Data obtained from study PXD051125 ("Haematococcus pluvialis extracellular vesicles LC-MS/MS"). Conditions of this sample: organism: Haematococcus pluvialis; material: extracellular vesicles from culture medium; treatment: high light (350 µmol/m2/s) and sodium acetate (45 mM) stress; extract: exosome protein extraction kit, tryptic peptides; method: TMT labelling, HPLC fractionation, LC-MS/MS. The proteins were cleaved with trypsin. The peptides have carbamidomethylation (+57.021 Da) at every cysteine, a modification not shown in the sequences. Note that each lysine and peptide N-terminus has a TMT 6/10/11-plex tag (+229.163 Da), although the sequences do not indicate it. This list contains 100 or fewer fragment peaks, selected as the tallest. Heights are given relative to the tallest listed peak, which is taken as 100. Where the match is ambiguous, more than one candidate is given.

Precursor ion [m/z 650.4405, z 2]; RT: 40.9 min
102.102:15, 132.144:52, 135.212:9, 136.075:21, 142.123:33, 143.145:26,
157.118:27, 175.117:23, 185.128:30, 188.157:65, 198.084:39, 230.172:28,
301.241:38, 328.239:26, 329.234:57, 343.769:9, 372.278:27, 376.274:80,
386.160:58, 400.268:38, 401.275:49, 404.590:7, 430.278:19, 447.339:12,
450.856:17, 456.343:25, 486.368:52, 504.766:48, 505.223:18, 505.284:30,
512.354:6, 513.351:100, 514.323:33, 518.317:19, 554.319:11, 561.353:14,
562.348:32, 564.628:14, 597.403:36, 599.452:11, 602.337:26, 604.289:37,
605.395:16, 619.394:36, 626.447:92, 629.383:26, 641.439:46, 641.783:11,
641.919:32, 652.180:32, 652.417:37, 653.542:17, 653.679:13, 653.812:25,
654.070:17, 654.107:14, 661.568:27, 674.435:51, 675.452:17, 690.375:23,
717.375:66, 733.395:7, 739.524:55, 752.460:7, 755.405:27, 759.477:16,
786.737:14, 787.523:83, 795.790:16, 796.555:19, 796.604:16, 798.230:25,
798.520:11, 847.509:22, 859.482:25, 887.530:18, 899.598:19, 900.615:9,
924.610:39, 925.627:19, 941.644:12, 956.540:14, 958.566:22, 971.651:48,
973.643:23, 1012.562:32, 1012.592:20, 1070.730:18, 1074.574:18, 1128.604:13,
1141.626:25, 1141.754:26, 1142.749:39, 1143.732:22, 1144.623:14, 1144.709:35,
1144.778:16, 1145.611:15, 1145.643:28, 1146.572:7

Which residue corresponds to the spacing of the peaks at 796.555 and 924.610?
Between the peaks lies a gap of 128.055, matching glutamine (Q), for which the residue mass is 128.059.

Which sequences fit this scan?
VAIIIGQK [secure]

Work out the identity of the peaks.
230.172: whole tag; 301.241: a1; 329.234: b1; 372.278: a2; 376.274: y1; 513.351: b3; 561.353: y3; 626.447: b4; 641.439: precursor-H2O^2+; 641.919: precursor-NH3^2+; 674.435: y4; 739.524: b5; 787.523: y5; 796.555: b6; 900.615: y6; 924.610: b7; 971.651: y7

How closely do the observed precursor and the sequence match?
Theoretical m/z = 650.4419, thus error = -2.1 ppm.

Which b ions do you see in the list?
b1, b3, b4, b5, b6 and b7.

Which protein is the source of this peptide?
Small ribosomal subunit protein uS2c (rps2, A0A2K9YRY2, Haematococcus lacustris), residues 1416 to 1423.

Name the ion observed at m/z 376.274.
That's y1 at m/z 376.274, in other words the last residue (K), charge 1+.